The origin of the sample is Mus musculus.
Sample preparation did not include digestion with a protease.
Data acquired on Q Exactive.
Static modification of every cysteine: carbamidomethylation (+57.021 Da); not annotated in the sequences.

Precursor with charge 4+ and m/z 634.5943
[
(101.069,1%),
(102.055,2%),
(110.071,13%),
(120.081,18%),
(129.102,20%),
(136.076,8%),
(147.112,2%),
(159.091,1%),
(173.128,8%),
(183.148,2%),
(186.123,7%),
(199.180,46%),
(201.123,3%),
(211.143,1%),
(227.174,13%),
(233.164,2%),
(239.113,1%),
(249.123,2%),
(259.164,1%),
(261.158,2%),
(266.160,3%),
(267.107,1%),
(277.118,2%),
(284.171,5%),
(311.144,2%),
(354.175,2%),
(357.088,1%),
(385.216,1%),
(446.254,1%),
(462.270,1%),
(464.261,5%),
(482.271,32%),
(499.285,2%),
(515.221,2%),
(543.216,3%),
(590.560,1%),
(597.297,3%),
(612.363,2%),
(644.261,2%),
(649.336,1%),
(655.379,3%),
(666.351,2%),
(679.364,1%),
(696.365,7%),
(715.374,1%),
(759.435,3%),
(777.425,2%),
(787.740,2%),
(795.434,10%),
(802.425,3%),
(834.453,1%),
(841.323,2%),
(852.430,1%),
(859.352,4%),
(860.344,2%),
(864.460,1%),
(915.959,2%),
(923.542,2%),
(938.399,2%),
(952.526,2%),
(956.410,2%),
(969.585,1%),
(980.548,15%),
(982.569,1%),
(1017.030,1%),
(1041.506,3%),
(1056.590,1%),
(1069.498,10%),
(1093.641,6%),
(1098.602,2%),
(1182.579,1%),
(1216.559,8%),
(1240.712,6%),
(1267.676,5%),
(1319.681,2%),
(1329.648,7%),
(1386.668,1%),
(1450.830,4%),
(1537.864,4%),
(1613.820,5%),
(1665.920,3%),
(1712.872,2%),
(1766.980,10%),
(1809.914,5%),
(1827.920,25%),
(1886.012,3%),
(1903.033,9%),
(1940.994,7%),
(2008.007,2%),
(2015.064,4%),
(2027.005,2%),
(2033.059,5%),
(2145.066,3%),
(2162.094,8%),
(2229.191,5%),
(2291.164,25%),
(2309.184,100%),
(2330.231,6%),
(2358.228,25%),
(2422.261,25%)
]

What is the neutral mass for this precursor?
First m/z − 1.00728, then × 4: 2534.348 Da.

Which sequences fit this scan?
IIFEEHTQSPIFLGKVVDPTHK
Certainty: 99%

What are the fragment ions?
102.055 -> imm E | 110.071 -> imm H | 120.081 -> imm F | 129.102 -> y1-18 | 147.112 -> y1 | 183.148 -> int(PI-28) | 186.123 -> int(GK) | 199.180 -> a2 | 211.143 -> int(PI) | 227.174 -> b2 | 233.164 -> int(IF-28) | 239.113 -> int(HT) | 249.123 -> int(FE-28) | 261.158 -> int(IF) | 266.160 -> y2-18 | 267.107 -> int(EH) | 277.118 -> int(FE) | 284.171 -> y2 | 385.216 -> y3 | 462.270 -> y8^2 | 464.261 -> y4-18 | 482.271 -> y4 | 543.216 -> int(FEEH) | 597.297 -> y5 | 696.365 -> y6 | 777.425 -> y7-18 | 795.434 -> y7 | 852.430 -> b7-18 | 923.542 -> y8 | 952.526 -> y17^2 | 980.548 -> y9 | 1017.030 -> y18^2 | 1093.641 -> y10 | 1182.579 -> b10 | 1240.712 -> y11 | 1450.830 -> y13 | 1537.864 -> y14 | 1665.920 -> y15 | 1766.980 -> y16 | 1886.012 -> y17-18 | 2015.064 -> y18-18 | 2033.059 -> y18 | 2145.066 -> y19-17 | 2162.094 -> y19 | 2291.164 -> y20-18 | 2309.184 -> y20 | 2422.261 -> y21